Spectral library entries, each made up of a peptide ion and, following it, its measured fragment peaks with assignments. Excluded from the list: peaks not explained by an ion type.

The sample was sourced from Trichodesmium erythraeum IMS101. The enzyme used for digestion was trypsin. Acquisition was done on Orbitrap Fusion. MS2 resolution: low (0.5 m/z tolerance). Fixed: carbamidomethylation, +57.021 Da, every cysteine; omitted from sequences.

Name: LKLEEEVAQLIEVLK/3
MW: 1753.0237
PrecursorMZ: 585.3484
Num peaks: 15
243.07 413 b4++ or y2-NH3
260.05 267 y2
342.12 266 y3-NH3
355.14 270 b3
359.12 506 y3
457.29 352 y8++
467.17 616 b4-NH3
488.17 383 y4
601.27 563 y5
714.35 688 y6
742.31 999 b6
841.27 444 b7
842.39 477 y7
843.45 327 y7 isotope
913.50 255 y8
Confidence in the match: near certain, 99%

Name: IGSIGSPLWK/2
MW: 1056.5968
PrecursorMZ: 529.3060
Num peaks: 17
128.99 289 y1-H2O
143.05 320 a2
147.06 300 y1
159.04 200 immonium W
171.09 531 b2
240.08 270 b3-H2O
333.15 511 y2
444.22 682 y8++
543.22 999 y4
544.17 252 y4 isotope
687.33 902 y6
688.22 421 y6 isotope
800.40 311 y7
801.27 200 y7 isotope
887.40 287 y8
944.42 731 y9
945.45 369 y9 isotope
Confidence in the match: near certain, 99%